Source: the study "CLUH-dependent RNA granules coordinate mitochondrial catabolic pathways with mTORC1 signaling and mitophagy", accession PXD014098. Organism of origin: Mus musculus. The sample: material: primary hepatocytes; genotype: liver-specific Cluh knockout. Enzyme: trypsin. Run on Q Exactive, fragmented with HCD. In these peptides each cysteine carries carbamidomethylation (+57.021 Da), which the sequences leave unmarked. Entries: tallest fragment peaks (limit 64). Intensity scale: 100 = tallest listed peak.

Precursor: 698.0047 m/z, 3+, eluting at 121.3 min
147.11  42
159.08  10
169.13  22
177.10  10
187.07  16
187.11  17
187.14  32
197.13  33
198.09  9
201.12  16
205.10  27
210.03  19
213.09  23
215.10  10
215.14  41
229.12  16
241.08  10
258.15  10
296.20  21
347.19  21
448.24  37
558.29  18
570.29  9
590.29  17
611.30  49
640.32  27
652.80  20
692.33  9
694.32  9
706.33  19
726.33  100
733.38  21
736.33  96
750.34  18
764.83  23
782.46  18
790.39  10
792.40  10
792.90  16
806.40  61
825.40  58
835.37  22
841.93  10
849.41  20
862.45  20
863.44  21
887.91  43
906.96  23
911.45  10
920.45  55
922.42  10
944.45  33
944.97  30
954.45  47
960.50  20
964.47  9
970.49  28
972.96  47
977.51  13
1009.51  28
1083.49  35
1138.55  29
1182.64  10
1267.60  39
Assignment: FGIGRFTTEEEVDYTAEK (high)
Chemical formula: C93H138N22O33
Calculated mass: 2090.9797 Da
Error: +6.0 ppm
Intensity explained: 45%
Cleavages seen: 11 of 17
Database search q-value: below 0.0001
Observed mass: 2090.992 Da
Stretches of unproven order: G4-E9, A16-E17
Assigned peaks: 147.11 = y1; 177.10 = a2; 187.11 = int VD-CO; 201.12 = int EV-CO; 205.10 = b2; 215.10 = int VD; 229.12 = int EV; 258.15 = y2-H2O; 347.19 = y3; 448.24 = y4; 611.30 = y5; 692.33 = precursor-NH3^3; 726.33 = y6; 825.40 = y7; 863.44 = b8-NH3; 887.91 = y15^2; 944.45 = y16^2; 954.45 = y8; 972.96 = y17^2; 1009.51 = b9; 1083.49 = y9; 1138.55 = b10; 1267.60 = b11